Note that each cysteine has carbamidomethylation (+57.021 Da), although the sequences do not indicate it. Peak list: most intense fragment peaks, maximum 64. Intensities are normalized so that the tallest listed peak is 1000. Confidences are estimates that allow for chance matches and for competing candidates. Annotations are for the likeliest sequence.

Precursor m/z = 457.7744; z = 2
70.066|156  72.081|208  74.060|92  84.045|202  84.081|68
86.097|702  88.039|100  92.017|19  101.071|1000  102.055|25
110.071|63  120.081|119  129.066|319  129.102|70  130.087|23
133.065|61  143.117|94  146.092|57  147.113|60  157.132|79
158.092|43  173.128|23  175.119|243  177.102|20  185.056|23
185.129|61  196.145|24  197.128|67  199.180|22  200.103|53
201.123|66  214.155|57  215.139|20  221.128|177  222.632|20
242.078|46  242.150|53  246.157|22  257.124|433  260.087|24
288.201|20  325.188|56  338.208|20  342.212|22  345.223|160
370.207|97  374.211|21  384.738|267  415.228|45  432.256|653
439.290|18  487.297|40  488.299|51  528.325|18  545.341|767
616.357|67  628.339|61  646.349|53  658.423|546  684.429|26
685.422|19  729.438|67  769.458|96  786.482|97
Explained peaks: a2 = 101.071, y5 = 545.341, Imm-L/I = 86.097, y4 = 432.256, y6 = 658.423, b3 = 257.124, b2 = 129.066, y7-H2O++ = 384.738, y1 = 175.119, Imm-Q-NH3 = 84.045, y3 = 345.223, b4 = 370.207, y7 = 786.482, y7-NH3 = 769.458, int. LS = 201.123, int. QL-CO = 214.155, int. QL = 242.150, int. AQ = 200.103, y4-NH3 = 415.228, y1-NH3 = 158.092, int. LS-CO = 173.128, a4 = 342.212, y2 = 288.201
What it could be: {"GAQLLSGLR": "99%"}
Chemical formula: C39H71N13O12
Calculated monoisotopic mass: 913.5345 Da
Share of listed intensity explained: 72%
Cleavages seen: 7 of 8
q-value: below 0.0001
Protein: alanine--glyoxylate transaminase (RAM_00975, A0A9R0NQC7)
Residues: 332-340
Organism: Amycolatopsis mediterranei
Neutral mass: 913.534 Da
Order taken from the database: G1-A2

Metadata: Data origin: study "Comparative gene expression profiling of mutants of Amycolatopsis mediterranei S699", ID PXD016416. Species sampled: Amycolatopsis mediterranei S699. Experimental condition: material: cells. Proteins were subjected to digestion with trypsin. These spectra were measured on Q Exactive.